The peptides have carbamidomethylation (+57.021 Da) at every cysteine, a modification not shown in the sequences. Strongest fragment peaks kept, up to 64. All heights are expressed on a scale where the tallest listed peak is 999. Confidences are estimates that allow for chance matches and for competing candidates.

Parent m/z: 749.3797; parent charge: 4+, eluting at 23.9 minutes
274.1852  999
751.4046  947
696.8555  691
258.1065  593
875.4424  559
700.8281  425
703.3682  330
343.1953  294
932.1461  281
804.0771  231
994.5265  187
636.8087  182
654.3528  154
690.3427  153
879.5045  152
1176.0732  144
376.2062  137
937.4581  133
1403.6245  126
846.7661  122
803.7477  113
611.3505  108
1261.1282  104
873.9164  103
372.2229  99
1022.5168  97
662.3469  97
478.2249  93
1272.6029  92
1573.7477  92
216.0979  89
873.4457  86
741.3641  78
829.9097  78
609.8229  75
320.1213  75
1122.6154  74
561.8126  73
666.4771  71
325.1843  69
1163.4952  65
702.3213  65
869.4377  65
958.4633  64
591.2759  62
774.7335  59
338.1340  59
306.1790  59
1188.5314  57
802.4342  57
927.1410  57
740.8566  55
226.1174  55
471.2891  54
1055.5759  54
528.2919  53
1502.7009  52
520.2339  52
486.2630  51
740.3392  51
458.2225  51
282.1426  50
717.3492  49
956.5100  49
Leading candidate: AEGISQSTERPAATSTADVKDKPPAPDVR
Estimated confidence: highly likely
Other candidates: nothing close
Modifications: none; Molecular formula: C125H208N38O47; Error: -5.2 ppm; Explained intensity: 56%; Backbone bonds with an ion: 16 of 28; Organism: Phaeodactylum tricornutum; Precursor neutral mass: 2993.490 Da
Annotation: 216.10 -> internal SQ, 258.11 -> b3, 274.19 -> y2, 343.20 -> internal DVK, 372.22 -> internal KDK, 376.21 -> y7^2, 458.22 -> b5, 471.29 -> internal VKDK, 478.22 -> internal PPAPD, 486.26 -> y4, 561.81 -> y10^2, 611.35 -> y11^2, 654.35 -> y6, 751.40 -> y7, 774.73 -> y22^3, 803.75 -> y23^3, 804.08 -> y23^3 iso1, 829.91 -> b17^2, 869.44 -> b26^3, 875.44 -> y25^3, 879.50 -> y8, 932.15 -> y27^3, 994.53 -> y9, 1122.62 -> y10

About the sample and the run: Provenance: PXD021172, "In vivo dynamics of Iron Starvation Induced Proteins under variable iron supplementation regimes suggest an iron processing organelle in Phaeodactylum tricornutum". The sample analysed here came from Phaeodactylum tricornutum. Digest: trypsin. The mass spectrometer used for acquisition was Q Exactive Plus.